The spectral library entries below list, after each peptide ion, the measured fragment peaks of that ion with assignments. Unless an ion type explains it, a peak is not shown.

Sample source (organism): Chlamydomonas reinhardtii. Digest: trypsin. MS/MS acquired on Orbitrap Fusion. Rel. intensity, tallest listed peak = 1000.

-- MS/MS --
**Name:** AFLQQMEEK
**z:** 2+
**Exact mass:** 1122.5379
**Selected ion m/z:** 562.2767
120.081 -> 374 (immonium F)
129.102 -> 204 (y1-H2O)
147.113 -> 179 (y1)
191.118 -> 1000 (a2)
219.113 -> 583 (b2)
258.145 -> 128 (y2-H2O)
332.196 -> 130 (b3)
536.238 -> 215 (y4)
647.272 -> 185 (y5-NH3)
664.297 -> 250 (y5)
775.329 -> 302 (y6-NH3)
792.356 -> 134 (y6)
905.440 -> 597 (y7)
Match probability: 99%

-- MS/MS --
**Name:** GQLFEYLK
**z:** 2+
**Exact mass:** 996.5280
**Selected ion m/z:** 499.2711
84.045 -> 200 (immonium E-H2O)
84.081 -> 226 (immonium K-NH3)
86.097 -> 892 (immonium L/I)
101.071 -> 366 (immonium Q)
120.080 -> 328 (immonium F)
129.102 -> 326 (y1-H2O)
130.085 -> 185 (y1-NH3)
136.075 -> 272 (immonium Y)
147.113 -> 427 (y1)
169.060 -> 564 (b2-NH3)
186.087 -> 1000 (b2)
260.196 -> 310 (y2)
261.159 -> 120 (internal LF)
277.116 -> 253 (internal FE)
390.202 -> 265 (internal LFE)
423.259 -> 230 (y3)
440.180 -> 217 (internal FEY)
552.301 -> 105 (y4)
699.363 -> 575 (y5)
812.451 -> 379 (y6)
Match probability: 99%

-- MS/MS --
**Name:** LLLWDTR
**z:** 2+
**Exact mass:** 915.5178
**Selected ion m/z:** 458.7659
199.180 -> 776 (a2)
227.175 -> 257 (b2)
276.166 -> 864 (y2)
391.193 -> 204 (y3)
577.272 -> 371 (y4)
690.357 -> 1000 (y5)
803.439 -> 227 (y6)
Match probability: 99%

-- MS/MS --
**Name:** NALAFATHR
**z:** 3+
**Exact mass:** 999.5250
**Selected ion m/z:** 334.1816
110.071 -> 146 (immonium H)
120.081 -> 851 (immonium F)
157.133 -> 207 (internal AL-CO)
158.092 -> 318 (a2)
175.119 -> 716 (y1)
185.128 -> 137 (internal AL)
312.177 -> 379 (y2)
316.169 -> 284 (y5++)
351.687 -> 248 (y6++)
413.225 -> 369 (y3)
467.237 -> 125 (y4-NH3)
484.262 -> 1000 (y4)
631.330 -> 432 (y5)
702.367 -> 233 (y6)
Match probability: 99%